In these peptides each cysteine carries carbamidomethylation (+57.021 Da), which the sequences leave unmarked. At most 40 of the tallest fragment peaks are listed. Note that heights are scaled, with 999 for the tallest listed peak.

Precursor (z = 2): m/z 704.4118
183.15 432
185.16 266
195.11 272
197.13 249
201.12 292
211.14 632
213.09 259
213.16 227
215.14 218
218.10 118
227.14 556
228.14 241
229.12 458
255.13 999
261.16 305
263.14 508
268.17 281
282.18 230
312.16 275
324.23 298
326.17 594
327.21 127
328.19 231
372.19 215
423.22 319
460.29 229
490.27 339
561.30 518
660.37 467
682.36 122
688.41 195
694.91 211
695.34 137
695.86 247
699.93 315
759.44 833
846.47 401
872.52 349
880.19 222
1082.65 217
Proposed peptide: [Delta:H(2)C(2)]-LDAPLIVVATQGGK
Confidence in the match: 85%
Lower-ranked matches: nothing close
Modified residues: an acetaldehyde adduct on the N-terminus
Theoretical neutral mass: 1406.8133 Da
Error: -3.0 ppm
Bonds covered: 9 of 13
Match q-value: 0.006
Residues whose order the peaks leave open: L1-D2, T10-Q11, G12-K14
Labelled peaks:
| m/z | ion |
|---|---|
| 255.13 | b2+ |
| 759.44 | y8+ |
| 211.14 | PL internal |
| 326.17 | b3+ |
| 227.14 | a2+ |
| 561.30 | y6+ |
| 660.37 | y7+ |
| 183.15 | PL-CO internal |
| 872.52 | y9+ |
| 490.27 | y5+ |
| 423.22 | b4+ |
| 261.16 | y3+ |
| 324.23 | PLI internal |
| 185.16 | IV-CO internal |
| 282.18 | APL internal |
| 213.16 | IV internal |
| 1082.65 | y11+ |
| 372.19 | y4-NH3+ |

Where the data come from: Sample conditions: organism: Escherichia coli prey with Bdellovibrio bacteriovorus predator; strain: B. bacteriovorus HD100 Δbd0875 on E. coli S17-1; material: empty bdelloplasts enriched by Percoll gradient; genotype: predator deletion of bd0875 (MIDAS adhesin). Enzyme used for proteolysis: trypsin. MS/MS on Q Exactive, fragmentation by HCD.